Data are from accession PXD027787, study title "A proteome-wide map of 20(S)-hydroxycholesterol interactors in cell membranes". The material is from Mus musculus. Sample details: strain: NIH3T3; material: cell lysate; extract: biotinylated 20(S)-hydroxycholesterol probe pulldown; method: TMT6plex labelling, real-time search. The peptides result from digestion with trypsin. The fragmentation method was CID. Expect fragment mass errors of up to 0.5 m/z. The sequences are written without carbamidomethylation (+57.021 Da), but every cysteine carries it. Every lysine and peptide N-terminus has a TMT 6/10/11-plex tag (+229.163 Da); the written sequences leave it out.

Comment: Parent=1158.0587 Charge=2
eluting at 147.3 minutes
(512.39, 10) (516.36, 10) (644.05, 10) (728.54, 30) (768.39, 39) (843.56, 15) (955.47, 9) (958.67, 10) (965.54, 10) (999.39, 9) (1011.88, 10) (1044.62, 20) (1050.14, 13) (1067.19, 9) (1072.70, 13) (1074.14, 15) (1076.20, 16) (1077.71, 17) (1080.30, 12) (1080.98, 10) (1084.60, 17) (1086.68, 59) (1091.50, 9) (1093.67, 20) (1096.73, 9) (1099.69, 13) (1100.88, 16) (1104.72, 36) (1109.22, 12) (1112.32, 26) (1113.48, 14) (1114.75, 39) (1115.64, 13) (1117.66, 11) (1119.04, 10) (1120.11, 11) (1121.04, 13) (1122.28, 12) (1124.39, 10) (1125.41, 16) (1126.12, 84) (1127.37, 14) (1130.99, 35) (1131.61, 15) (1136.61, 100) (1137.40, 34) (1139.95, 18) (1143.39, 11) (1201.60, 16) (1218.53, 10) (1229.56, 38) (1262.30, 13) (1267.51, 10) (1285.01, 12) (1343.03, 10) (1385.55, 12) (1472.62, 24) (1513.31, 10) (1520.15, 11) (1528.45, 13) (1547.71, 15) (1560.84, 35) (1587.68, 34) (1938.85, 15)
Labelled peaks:
m/z 516.36: y4
m/z 728.54: y6
m/z 843.56: y7
m/z 958.67: y8
m/z 1086.68: y10
m/z 1547.71: y14
m/z 1938.85: y17
m/z 768.39: b4
m/z 999.39: b6
m/z 1229.56: b8
m/z 1472.62: b11
m/z 1587.68: b12
m/z 512.39: a2
m/z 1201.60: y11 or a8
Leading candidate: FYVEACDDGADDVLIIDR - confident
PTMs: only the fixed ones; Calculated mass: 2314.0990 Da; Precursor error: +1.7 ppm; Bond coverage: 8 of 17; Protein match: Phosphatidylinositol-3-phosphatase SAC1 (Sacm1l, Q9EP69); Protein's organism: Mus musculus; Measured neutral mass: 2314.103 Da